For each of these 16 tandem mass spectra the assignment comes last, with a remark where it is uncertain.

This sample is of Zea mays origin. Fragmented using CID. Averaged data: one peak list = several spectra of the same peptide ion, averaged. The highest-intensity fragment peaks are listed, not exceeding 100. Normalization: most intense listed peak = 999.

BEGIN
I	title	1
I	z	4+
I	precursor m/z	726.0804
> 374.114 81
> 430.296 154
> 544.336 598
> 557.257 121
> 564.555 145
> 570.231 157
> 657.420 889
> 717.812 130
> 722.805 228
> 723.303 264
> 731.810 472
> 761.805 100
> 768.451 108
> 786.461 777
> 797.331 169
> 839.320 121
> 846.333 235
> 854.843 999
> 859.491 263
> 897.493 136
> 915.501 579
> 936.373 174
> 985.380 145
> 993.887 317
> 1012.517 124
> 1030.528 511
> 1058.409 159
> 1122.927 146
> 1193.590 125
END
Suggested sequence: WEEAAHDLHTASNMDYDEEINAVLK
Probability correct: 90%
Next best: none found
PTMs: none | Elemental formula: C125H185N33O45S
Peaks accounted for: DEE internal at 374.114, y4 at 430.296, y5 at 544.336, b15 3+ at 570.231, y6 at 657.420, b13-H2O 2+ at 722.805, b13-NH3 2+ at 723.303, b13 2+ at 731.810, y7-H2O at 768.451, y7 at 786.461, b14 2+ at 797.331, b7 at 839.320, b15-NH3 2+ at 846.333, b15 2+ at 854.843, y8-H2O at 897.493, y8 at 915.501, b16 2+ at 936.373, b17-NH3 2+ at 985.380, b17 2+ at 993.887, y9-H2O at 1012.517, y9 at 1030.528, b18 2+ at 1058.409, b19 2+ at 1122.927, y10 at 1193.590

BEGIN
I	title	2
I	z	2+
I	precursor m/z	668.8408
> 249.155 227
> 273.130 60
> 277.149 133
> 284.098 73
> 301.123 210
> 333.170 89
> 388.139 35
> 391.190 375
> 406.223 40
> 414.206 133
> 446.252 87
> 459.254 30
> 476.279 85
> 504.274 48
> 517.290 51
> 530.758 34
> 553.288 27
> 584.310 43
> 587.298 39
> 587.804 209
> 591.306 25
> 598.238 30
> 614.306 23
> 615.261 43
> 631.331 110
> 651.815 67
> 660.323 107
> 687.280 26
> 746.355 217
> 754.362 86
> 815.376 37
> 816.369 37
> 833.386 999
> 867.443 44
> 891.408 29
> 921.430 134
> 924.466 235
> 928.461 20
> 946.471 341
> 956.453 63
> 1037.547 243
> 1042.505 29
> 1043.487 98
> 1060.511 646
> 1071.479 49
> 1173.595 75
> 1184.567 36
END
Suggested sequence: YLNISDNALGEK
Probability correct: 99%
Next best: none found
PTMs: none | Elemental formula: C58H93N15O21
Peaks accounted for: a2 at 249.155, b2 at 277.149, y3 at 333.170, SDNA internal at 388.139, b3 at 391.190, y4 at 446.252, a4 at 476.279, b4 at 504.274, y5 at 517.290, y10 2+ at 530.758, y11 2+ at 587.298, b5 at 591.306, y6-NH3 at 614.306, y6 at 631.331, precursor-NH3 2+ at 660.323, y7 at 746.355, y8-H2O at 815.376, y8-NH3 at 816.369, y8 at 833.386, b8 at 891.408, y9-H2O at 928.461, y9 at 946.471, y10-H2O at 1042.505, b10-H2O at 1043.487, y10 at 1060.511, y11 at 1173.595

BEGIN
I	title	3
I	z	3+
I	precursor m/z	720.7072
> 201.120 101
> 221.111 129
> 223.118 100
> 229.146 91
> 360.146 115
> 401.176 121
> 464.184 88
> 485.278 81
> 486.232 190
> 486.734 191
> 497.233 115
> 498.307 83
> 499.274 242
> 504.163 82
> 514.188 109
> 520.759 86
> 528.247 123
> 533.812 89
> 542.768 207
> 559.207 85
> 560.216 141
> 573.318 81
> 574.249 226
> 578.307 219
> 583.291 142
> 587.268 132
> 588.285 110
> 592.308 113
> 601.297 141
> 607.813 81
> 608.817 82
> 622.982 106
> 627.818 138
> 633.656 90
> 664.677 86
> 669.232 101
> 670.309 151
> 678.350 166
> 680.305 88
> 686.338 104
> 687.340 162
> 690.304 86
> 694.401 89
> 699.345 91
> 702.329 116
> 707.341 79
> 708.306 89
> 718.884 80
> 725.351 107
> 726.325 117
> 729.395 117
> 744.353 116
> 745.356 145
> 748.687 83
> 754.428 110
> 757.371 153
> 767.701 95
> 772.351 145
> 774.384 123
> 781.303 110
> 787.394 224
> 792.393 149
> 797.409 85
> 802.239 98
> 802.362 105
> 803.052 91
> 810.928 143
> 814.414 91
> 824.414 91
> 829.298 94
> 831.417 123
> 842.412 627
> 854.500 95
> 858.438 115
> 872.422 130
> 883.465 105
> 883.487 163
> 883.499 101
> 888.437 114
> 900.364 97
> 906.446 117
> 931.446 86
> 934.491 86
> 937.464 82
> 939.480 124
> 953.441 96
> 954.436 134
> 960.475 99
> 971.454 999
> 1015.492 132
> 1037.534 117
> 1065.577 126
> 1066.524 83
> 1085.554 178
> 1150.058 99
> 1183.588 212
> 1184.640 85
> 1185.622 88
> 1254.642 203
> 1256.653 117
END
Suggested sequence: VALQSEDVELVAVNDPFITT
Probability correct: 90%
Next best: none found
PTMs: none | Elemental formula: C96H154N22O34
Peaks accounted for: y2 at 221.111, DPF internal at 360.146, b5 at 499.274, y5 at 578.307, b7-H2O at 725.351, b7-NH3 at 726.325, a8 at 814.414, b8-H2O at 824.414, b8 at 842.412, y8-H2O at 888.437, y8 at 906.446, b9-H2O at 953.441, b9-NH3 at 954.436, b9 at 971.454, b10-H2O at 1066.524, b11 at 1183.588, b12 at 1254.642

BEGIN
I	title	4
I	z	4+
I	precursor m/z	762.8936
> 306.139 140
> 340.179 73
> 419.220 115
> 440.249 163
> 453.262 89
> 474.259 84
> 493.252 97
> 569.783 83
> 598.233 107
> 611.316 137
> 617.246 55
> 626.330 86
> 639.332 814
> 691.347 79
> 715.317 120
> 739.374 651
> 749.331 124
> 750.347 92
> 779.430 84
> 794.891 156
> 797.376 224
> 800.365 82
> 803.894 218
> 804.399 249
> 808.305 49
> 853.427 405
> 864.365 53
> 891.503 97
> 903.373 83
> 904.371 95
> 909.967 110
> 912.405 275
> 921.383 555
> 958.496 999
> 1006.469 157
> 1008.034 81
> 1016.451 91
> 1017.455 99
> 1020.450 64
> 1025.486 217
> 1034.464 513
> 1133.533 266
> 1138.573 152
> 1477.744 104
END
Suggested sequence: YAAISQDN(deam)GLVPIVEPEILLDGEHGIER
Probability correct: 95%
Next best: none found
PTMs: deamidation on N8 | Elemental formula: C135H214N34O46
Peaks accounted for: b3 at 306.139, PEI internal at 340.179, b4 at 419.220, PEIL internal at 453.262, y4 at 474.259, y13 3+ at 493.252, y10 2+ at 569.783, y5 at 611.316, y11 2+ at 626.330, y17 3+ at 639.332, y13 2+ at 739.374, b7 at 749.331, b7 13C at 750.347, y14-H2O 2+ at 794.891, y7 at 797.376, y14 2+ at 803.894, y14 2+ 13C at 804.399, y15 2+ at 853.427, b8 at 864.365, b9-H2O at 903.373, b9-H2O 13C at 904.371, y16 2+ at 909.967, y8 at 912.405, b9 at 921.383, y17 2+ at 958.496, a10 at 1006.469, y18 2+ at 1008.034, b10-H2O at 1016.451, b10-H2O 13C at 1017.455, y9 at 1025.486, b10 at 1034.464, b11 at 1133.533, y10 at 1138.573, y13 at 1477.744

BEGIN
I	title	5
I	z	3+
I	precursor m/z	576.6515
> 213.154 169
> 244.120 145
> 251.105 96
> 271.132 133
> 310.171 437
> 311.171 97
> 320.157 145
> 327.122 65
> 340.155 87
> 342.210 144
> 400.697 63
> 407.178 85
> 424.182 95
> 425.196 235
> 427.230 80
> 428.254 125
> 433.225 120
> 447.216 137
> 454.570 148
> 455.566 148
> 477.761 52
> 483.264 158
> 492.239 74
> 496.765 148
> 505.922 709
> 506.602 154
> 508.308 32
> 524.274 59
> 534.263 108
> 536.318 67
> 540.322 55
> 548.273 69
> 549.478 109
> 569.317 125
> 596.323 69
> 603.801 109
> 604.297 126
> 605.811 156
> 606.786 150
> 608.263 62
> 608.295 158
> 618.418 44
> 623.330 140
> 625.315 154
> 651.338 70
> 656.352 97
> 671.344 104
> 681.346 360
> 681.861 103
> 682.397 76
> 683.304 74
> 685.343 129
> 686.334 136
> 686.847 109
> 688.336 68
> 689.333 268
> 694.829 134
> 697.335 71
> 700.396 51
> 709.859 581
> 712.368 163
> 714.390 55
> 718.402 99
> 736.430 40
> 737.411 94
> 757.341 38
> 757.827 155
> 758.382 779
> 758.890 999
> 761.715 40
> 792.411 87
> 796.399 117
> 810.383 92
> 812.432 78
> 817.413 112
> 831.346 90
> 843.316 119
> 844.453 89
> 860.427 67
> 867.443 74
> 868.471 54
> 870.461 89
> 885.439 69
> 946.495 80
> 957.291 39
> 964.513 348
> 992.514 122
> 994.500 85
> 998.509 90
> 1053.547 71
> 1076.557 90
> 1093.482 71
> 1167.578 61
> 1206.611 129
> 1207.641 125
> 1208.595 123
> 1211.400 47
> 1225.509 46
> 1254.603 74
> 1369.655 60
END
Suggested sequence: VIPGPGDKPMIVVN(deam)YK
Probability correct: 99%
Next best: none found
PTMs: deamidation on N14 | Elemental formula: C80H130N18O22S
Peaks accounted for: b2 at 213.154, y2 at 310.171, y2 13C at 311.171, GPGD internal at 327.122, PGPGD internal at 424.182, y3 at 425.196, b10 2+ at 496.765, y14 3+ at 505.922, y4 at 524.274, y10 2+ at 604.297, y5 at 623.330, y12 2+ at 681.346, y13 2+ at 709.859, y6 at 736.430, y14 2+ at 758.382, y14 2+ 13C at 758.890, b9-NH3 at 844.453, y7 at 867.443, y8 at 964.513, b10 at 992.514, y10 at 1207.641

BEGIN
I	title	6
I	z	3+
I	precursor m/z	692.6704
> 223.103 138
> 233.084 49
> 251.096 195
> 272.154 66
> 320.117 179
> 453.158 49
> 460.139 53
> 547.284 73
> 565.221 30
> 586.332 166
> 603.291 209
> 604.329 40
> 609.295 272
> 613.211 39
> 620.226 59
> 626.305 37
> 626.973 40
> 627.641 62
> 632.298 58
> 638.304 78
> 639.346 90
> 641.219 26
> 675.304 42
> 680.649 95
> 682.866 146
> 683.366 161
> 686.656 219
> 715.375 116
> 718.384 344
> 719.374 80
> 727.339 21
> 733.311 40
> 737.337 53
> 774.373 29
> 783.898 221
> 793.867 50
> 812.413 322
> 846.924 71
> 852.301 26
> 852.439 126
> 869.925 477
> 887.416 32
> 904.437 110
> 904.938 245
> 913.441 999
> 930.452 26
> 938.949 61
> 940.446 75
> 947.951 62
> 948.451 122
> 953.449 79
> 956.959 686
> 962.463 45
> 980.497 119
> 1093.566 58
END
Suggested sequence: YSSN(deam)GMASALIQHEWRPK
Probability correct: 99%
Next best: none found
PTMs: deamidation on N4 | Elemental formula: C91H138N26O28S
Peaks accounted for: a2 at 223.103, b2-H2O at 233.084, b2 at 251.096, SAL internal at 272.154, b3-H2O at 320.117, b4 at 453.158, y8 2+ at 547.284, y4 at 586.332, y16 3+ at 609.295, a6 at 613.211, y17 3+ at 638.304, y10 2+ at 639.346, b6 at 641.219, y11 2+ at 682.866, y11 2+ 13C at 683.366, precursor-H2O 3+ at 686.656, y5 at 715.375, y12 2+ at 718.384, y13 2+ at 783.898, y14 2+ at 812.413, b9-H2O at 852.301, y6 at 852.439, y15 2+ at 869.925, y16-H2O 2+ at 904.437, y16-NH3 2+ at 904.938, y16 2+ at 913.441, y17-H2O 2+ at 947.951, y17-NH3 2+ at 948.451, y17 2+ at 956.959, y7-H2O at 962.463, y7 at 980.497, y8 at 1093.566

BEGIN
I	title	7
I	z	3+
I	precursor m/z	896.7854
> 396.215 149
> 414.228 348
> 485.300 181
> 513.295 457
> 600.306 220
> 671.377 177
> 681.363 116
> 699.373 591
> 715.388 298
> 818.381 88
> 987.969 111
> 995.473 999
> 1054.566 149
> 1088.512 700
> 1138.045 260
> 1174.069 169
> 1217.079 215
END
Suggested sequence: VGVSAVWPGWGHASENPELPDALTAK
Probability correct: 60%
Next best: none of these [40%]
Peaks accounted for: b5-H2O at 396.215, b5 at 414.228, y5-H2O at 485.300, b6 at 513.295, a7 at 671.377, b7-H2O at 681.363, b7 at 699.373, y7 at 715.388, y19 2+ at 995.473, y10 at 1054.566, y20 2+ at 1088.512, y21 2+ at 1138.045, y23 2+ at 1217.079

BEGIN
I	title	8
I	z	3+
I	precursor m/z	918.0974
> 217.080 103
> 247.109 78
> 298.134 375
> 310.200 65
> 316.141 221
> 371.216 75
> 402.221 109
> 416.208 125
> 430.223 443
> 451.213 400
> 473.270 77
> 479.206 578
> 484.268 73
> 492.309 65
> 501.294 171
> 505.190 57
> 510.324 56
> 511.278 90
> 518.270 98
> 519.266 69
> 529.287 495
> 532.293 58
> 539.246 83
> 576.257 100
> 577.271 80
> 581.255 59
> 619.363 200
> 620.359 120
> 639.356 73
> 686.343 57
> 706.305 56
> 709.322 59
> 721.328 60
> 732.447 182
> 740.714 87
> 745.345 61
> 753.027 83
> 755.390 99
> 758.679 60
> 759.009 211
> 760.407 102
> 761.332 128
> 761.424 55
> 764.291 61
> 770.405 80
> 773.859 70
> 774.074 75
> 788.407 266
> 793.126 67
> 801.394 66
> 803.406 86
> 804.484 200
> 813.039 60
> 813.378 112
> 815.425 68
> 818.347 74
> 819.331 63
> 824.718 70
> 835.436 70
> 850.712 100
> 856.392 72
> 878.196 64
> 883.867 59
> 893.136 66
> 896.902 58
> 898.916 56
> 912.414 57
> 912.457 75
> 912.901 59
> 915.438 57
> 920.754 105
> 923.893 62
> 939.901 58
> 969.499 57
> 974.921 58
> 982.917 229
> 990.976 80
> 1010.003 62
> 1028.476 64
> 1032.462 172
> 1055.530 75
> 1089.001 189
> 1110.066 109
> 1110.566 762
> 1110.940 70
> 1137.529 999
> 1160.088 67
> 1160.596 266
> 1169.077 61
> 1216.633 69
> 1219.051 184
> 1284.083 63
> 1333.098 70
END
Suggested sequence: VSEYPIVSIEDPFDQDDWVHYAK
Probability correct: 90%
Next best: none found
PTMs: none | Elemental formula: C127H178N28O41
Peaks accounted for: b3-H2O at 298.134, b3 at 316.141, y7-NH3 2+ at 451.213, YPIV internal at 473.270, b4 at 479.206, PIVSI internal at 510.324, y4 at 518.270, y4 13C at 519.266, b5 at 576.257, y9 2+ at 581.255, PIVSIE internal at 639.356, a7 at 760.407, a7 13C at 761.424, b7-H2O at 770.405, b7 at 788.407, y6 at 803.406, y20 3+ at 813.039, y20 3+ 13C at 813.378, y13 2+ at 818.347, precursor-NH3 3+ at 912.414, y16 2+ at 982.917, y17 2+ at 1032.462, y18 2+ at 1089.001, y19 2+ at 1137.529, y20 2+ at 1219.051

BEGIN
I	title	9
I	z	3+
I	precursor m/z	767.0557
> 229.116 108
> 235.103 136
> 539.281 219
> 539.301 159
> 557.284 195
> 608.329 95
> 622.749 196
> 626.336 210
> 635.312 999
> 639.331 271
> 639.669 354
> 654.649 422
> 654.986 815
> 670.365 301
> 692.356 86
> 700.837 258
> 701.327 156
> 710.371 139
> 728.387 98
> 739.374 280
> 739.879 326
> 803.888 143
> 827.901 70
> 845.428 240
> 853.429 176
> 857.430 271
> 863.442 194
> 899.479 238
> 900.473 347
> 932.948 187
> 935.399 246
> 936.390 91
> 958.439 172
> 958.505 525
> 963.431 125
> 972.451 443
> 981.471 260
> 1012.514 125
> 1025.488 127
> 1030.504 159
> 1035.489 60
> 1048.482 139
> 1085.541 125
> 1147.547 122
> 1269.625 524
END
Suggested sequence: VSSPSVIGTAMPSLDFETSVFK
Probability correct: 90%
Next best: none found
PTMs: none | Elemental formula: C103H163N23O34S
Peaks accounted for: LD internal at 229.116, b6-H2O at 539.281, b6 at 557.284, y11 2+ at 635.312, b7 at 670.365, y6-H2O at 692.356, y12 2+ at 700.837, y12 2+ 13C at 701.327, y6 at 710.371, y7 at 857.430, b10 at 899.479, y8 at 972.451, b11-H2O at 1012.514, b11 at 1030.504, y20-NH3 2+ at 1048.482, y9 at 1085.541, y11 at 1269.625

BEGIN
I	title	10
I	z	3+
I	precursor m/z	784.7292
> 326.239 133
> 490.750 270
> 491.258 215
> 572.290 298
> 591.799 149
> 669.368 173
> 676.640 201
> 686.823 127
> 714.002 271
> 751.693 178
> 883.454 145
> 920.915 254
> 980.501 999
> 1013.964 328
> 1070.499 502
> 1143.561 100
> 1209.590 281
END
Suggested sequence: VIIWGNHSSSQYPDVNHATVK
Probability correct: 90%
Next best: none found
PTMs: none | Elemental formula: C105H158N30O32
Peaks accounted for: b3 at 326.239, y9 2+ at 490.750, y9 2+ 13C at 491.258, y10 2+ at 572.290, y6 at 669.368, b12 2+ at 686.823, y19 3+ at 714.002, y20 3+ at 751.693, y8 at 883.454, y17 2+ at 920.915, y9 at 980.501, y18 2+ at 1013.964, y19 2+ at 1070.499, y10 at 1143.561, b11 at 1209.590

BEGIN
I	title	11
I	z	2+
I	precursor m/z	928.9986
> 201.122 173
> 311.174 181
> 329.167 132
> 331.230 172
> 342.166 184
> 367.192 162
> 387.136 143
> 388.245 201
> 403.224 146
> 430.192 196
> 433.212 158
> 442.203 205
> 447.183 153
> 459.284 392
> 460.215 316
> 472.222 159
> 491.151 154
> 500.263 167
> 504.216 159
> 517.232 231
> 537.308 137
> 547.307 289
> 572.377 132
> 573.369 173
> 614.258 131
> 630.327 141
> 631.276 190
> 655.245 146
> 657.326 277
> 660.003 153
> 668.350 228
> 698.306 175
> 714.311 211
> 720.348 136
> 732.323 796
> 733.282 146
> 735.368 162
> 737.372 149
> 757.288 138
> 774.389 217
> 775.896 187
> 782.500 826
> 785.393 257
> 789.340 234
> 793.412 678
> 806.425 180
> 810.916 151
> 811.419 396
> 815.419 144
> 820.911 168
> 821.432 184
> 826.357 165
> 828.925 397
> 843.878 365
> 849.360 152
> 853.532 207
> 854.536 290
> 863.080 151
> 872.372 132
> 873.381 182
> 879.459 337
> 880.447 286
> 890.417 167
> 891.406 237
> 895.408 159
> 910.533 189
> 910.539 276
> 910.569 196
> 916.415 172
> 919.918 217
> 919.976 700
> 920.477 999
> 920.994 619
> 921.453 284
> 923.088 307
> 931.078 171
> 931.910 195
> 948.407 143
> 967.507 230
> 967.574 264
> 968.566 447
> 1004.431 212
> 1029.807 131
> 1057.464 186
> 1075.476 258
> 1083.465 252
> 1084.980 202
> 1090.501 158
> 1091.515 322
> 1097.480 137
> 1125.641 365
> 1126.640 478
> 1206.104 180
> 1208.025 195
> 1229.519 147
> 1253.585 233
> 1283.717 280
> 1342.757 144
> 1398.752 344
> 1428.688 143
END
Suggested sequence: VTAGMGGGTGTGGAPIIAGIAK
Probability correct: 99%
Next best: none found
PTMs: none | Elemental formula: C79H137N23O26S
Peaks accounted for: b2 at 201.122, b4-H2O at 311.174, y3 at 331.230, y4 at 388.245, b5-H2O at 442.203, y5 at 459.284, b5 at 460.215, b6 at 517.232, y6 at 572.377, b8 at 631.276, b9-H2O at 714.311, b9 at 732.323, y8 at 782.500, b10 at 789.340, y19 2+ at 793.412, y20 2+ at 828.925, y9 at 853.532, b11-H2O at 872.372, y21 2+ at 879.459, y10 at 910.569, precursor-H2O 2+ at 919.976, precursor-NH3 2+ at 920.477, precursor-NH3 2+ 13C at 920.994, y11 at 967.574, b13 at 1004.431, b14-H2O at 1057.464, b14 at 1075.476, y13 at 1125.641, y13 13C at 1126.640, y15 at 1283.717

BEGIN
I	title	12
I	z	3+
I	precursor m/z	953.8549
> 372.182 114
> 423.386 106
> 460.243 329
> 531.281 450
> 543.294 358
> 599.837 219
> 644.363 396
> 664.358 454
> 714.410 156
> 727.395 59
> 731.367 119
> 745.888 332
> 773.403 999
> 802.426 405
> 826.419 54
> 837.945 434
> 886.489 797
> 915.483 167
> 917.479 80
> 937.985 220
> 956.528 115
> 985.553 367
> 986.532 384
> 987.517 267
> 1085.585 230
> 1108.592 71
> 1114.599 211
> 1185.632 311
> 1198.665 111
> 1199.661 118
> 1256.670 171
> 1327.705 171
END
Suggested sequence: VGSGAPVYLAAVLEYLAAEVLELAGNAAK
Probability correct: 99%
Next best: none found
PTMs: none | Elemental formula: C131H211N31O40
Peaks accounted for: b5 at 372.182, y5 at 460.243, y6 at 531.281, y7 at 644.363, b8 at 731.367, y8 at 773.403, y9 at 886.489, b10 at 915.483, y10 at 985.553, b12 at 1085.585, y11 at 1114.599, y12 at 1185.632, b13 at 1198.665, b13 13C at 1199.661, y13 at 1256.670, b14 at 1327.705

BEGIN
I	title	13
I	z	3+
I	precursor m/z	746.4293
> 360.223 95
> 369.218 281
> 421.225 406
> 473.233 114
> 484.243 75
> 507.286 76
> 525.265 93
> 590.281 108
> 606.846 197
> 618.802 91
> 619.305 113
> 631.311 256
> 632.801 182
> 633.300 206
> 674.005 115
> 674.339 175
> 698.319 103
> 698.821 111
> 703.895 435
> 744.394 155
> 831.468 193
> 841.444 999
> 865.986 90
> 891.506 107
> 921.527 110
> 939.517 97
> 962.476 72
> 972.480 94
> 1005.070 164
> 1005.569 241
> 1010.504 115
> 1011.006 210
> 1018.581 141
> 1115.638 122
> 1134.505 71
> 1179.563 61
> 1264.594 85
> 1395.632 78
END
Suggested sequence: VFLFPVQPPPPPPPAGLLEPK
Probability correct: 90%
Next best: none found
PTMs: none | Elemental formula: C112H169N23O25
Peaks accounted for: b3 at 360.223, b4 at 507.286, y12 2+ at 606.846, y14 2+ at 703.895, b7 at 831.468, y17 2+ at 865.986, y9 at 921.527, y18 2+ at 939.517, y10 at 1018.581, y11 at 1115.638

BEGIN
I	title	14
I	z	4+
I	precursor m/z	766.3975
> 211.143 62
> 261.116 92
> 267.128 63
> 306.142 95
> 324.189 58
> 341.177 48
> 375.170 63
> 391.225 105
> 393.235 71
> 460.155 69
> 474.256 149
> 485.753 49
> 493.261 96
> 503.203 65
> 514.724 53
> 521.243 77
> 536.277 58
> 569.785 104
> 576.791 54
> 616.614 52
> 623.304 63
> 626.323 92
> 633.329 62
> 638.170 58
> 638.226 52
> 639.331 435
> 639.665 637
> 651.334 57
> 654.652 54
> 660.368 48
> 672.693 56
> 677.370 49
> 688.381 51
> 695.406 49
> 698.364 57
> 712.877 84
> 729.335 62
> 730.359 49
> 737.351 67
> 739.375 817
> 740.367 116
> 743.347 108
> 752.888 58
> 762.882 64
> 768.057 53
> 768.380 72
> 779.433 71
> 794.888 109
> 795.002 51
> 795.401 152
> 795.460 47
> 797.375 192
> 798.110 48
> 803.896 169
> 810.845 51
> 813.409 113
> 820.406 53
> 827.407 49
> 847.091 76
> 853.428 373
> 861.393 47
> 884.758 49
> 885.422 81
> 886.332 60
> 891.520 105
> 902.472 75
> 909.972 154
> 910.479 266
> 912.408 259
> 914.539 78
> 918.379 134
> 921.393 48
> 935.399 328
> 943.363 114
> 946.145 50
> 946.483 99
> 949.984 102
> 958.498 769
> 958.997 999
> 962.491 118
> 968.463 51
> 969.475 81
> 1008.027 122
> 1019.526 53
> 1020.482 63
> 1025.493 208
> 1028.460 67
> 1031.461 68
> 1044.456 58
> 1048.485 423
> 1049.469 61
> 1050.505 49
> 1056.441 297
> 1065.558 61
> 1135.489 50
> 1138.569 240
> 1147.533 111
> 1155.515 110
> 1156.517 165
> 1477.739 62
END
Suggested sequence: YAAISQEN(deam)GLVPIVEPEILLDGEHGIER
Probability correct: 85%
Next best: YAAISQ(deam)ENGLVPIVEPEILLDGEHGIER [15%]
Localization is not certain.
PTMs: deamidation on N8 | Elemental formula: C136H216N34O46
Peaks accounted for, taking the likeliest candidate: PI internal at 211.143, b3 at 306.142, SQEN(deam) internal at 460.155, y4 at 474.256, y13 3+ at 493.261, y14 3+ at 536.277, y10 2+ at 569.785, y11 2+ at 626.323, y17 3+ at 639.331, y17 3+ 13C at 639.665, y13-H2O 2+ at 730.359, y13 2+ at 739.375, y6 at 740.367, y14-H2O 2+ at 794.888, y14-NH3 2+ at 795.401, y7 at 797.375, y14 2+ at 803.896, y15 2+ at 853.428, y16 2+ at 909.972, y16 2+ 13C at 910.479, y8 at 912.408, b9-NH3 at 918.379, b9 at 935.399, y17-NH3 2+ at 949.984, y17 2+ at 958.498, y17 2+ 13C at 958.997, y18 2+ at 1008.027, a10 at 1020.482, y9 at 1025.493, b10-NH3 at 1031.461, b10 at 1048.485, y10 at 1138.569, b11 at 1147.533, y13 at 1477.739

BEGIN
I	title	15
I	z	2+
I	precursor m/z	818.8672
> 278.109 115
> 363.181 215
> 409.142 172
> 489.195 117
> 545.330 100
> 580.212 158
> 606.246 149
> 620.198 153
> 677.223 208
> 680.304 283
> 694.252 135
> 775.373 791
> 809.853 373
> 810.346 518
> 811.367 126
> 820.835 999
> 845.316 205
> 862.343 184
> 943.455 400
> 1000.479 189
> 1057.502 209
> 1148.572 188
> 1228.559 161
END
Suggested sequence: YNMGNGGPAPESVTDK
Probability correct: 90%
Next best: none found
PTMs: none | Elemental formula: C68H105N19O26S
Peaks accounted for: b2 at 278.109, y3 at 363.181, b3 at 409.142, b5 at 580.212, b6-NH3 at 620.198, b7-NH3 at 677.223, y14 2+ at 680.304, b7 at 694.252, y7 at 775.373, precursor-H2O 2+ at 809.853, precursor-NH3 2+ at 810.346, b9-NH3 at 845.316, b9 at 862.343, y9 at 943.455, y10 at 1000.479, y11 at 1057.502, y13 at 1228.559

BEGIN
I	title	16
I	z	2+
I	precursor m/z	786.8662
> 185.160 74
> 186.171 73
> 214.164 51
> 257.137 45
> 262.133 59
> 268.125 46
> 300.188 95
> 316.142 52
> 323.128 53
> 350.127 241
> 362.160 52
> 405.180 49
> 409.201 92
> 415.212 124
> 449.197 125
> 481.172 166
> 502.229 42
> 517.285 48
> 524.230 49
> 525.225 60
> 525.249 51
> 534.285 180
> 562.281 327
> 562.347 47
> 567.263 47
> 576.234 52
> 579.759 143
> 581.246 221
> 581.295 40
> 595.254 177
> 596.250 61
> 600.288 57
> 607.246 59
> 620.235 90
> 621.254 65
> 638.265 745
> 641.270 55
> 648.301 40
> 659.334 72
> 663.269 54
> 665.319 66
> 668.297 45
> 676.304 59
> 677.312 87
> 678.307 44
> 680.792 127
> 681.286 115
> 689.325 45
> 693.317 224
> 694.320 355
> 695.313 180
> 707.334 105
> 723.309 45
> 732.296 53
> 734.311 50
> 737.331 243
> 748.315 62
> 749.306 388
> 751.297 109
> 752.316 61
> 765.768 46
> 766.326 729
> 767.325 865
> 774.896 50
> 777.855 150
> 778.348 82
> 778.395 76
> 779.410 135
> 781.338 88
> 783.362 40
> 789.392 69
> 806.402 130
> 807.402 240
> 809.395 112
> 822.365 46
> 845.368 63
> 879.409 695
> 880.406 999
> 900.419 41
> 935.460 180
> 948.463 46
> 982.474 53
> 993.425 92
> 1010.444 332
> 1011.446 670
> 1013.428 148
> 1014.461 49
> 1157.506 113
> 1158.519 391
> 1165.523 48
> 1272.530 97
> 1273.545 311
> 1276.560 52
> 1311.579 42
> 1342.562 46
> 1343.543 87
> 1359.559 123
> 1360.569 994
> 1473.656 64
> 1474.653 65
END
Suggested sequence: VISDFMIQ(deam)GGDFDK
Probability correct: 99%
Next best: none found
PTMs: deamidation on Q8 | Elemental formula: C70H105N15O24S
Peaks accounted for: a2 at 185.160, y2 at 262.133, b3 at 300.188, SDF internal at 350.127, y3 at 409.201, b4 at 415.212, SDFM internal at 481.172, y4 at 524.230, a5 at 534.285, b5 at 562.281, y10 2+ at 579.759, y5 at 581.246, y6-NH3 at 621.254, y6 at 638.265, a6 at 665.319, y12 2+ at 680.792, y12 2+ 13C at 681.286, b6 at 693.317, y13 2+ at 737.331, y7-H2O at 749.306, y7 at 767.325, precursor-H2O 2+ at 777.855, precursor-NH3 2+ at 778.348, b7 at 806.402, y8 at 880.406, b8 at 935.460, y9-H2O at 993.425, y9 at 1011.446, y10 at 1158.519, y11 at 1273.545, b12 at 1311.579, y12-H2O at 1342.562, y12-NH3 at 1343.543, y12 at 1360.569, y13 at 1473.656, y13 13C at 1474.653